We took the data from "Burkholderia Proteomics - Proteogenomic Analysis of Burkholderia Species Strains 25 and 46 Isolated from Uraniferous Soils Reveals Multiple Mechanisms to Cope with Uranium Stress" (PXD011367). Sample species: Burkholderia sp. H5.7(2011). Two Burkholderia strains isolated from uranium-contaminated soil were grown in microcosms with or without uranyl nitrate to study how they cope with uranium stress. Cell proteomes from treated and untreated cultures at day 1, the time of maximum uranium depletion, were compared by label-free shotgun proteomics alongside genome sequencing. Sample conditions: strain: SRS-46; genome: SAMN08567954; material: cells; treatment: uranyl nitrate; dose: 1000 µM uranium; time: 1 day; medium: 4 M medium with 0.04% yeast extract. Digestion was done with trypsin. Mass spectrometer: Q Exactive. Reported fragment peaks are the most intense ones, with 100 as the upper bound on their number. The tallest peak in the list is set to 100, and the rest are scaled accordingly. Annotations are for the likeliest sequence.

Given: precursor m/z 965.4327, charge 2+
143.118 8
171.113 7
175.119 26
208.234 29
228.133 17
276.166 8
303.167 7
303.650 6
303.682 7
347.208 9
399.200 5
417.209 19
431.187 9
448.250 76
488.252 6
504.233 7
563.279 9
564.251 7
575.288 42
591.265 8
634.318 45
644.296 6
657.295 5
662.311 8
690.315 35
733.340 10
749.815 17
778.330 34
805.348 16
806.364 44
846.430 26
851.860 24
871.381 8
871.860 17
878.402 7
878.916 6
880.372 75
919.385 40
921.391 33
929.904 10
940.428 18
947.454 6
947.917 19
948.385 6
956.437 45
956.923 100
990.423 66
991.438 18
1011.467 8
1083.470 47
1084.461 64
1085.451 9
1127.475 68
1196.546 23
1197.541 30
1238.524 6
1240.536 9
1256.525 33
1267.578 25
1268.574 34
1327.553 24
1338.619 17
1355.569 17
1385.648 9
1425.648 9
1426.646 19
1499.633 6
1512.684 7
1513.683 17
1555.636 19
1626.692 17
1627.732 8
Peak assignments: {"175.119": "y1", "276.166": "y2", "347.208": "y3", "575.288": "y5", "690.315": "y6", "805.348": "y7", "919.385": "y8", "990.423": "y9", "1127.475": "y10", "564.251": "y10^2+", "1256.525": "y11", "1327.553": "y12", "749.815": "y14^2+", "1555.636": "y15", "778.330": "y15^2+", "851.860": "y16^2+", "880.372": "y17^2+", "929.904": "y18^2+", "171.113": "b2", "228.133": "b3", "940.428": "b10", "1011.467": "b11", "1240.536": "b13", "1355.569": "b14", "1238.524": "y11-18", "871.860": "y17-17^2+", "921.391": "y18-17^2+", "657.295": "b8-17", "143.118": "a2", "956.923": "precursor-17^2+"}
Putative peptide: AVGFGGNAEHANDDNNATR
Estimated confidence: confident
Mods: none
Precursor error: +7.6 ppm
Explained intensity: 50%
Observed mass: 1928.851 Da